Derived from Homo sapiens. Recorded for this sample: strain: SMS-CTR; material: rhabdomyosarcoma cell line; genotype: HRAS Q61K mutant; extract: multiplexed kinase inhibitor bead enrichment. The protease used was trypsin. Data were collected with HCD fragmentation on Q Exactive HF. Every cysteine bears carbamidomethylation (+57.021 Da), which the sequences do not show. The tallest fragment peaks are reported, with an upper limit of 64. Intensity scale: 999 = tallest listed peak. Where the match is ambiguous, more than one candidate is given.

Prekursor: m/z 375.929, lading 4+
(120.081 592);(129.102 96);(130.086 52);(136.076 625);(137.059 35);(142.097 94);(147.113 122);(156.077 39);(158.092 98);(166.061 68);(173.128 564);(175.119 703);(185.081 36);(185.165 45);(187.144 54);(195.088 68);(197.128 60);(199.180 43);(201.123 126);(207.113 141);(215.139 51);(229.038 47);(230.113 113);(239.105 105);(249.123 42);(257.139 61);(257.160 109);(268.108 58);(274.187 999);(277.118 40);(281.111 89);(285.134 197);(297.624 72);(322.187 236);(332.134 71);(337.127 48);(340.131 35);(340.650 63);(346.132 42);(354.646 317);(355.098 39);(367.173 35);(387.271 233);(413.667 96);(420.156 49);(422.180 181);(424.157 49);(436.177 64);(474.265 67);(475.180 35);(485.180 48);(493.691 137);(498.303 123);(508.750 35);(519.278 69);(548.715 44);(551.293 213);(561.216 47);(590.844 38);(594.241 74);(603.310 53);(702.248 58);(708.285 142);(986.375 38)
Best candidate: FHGHDNYDQLVR - very strong, 99%
Modifications: none; Intensity explained: 57%; Bond coverage: 8 of 11; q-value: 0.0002; Protein: Casein kinase II subunit alpha (CSNK2A1, P68400); Residues: 233-244; Taxon: Homo sapiens; Stretches of unproven order: F1-H2, G3-D5
Peak annotations: imm F (120.08), imm Y (136.08), y1-NH3 (158.09), y1 (175.12), int HG (195.09), a2 (257.14), y2-NH3 (257.16), y2 (274.19), b2 (285.13), b5(2+) (297.62), b6-NH3(2+) (346.13), b6(2+) (354.65), y3 (387.27), int GHDN (424.16), b7(2+) (436.18), b8-NH3(2+) (485.18), b8(2+) (493.69), y4-NH3 (498.30), b9-H2O(2+) (548.72), b5 (594.24), b6 (708.29), b8 (986.38)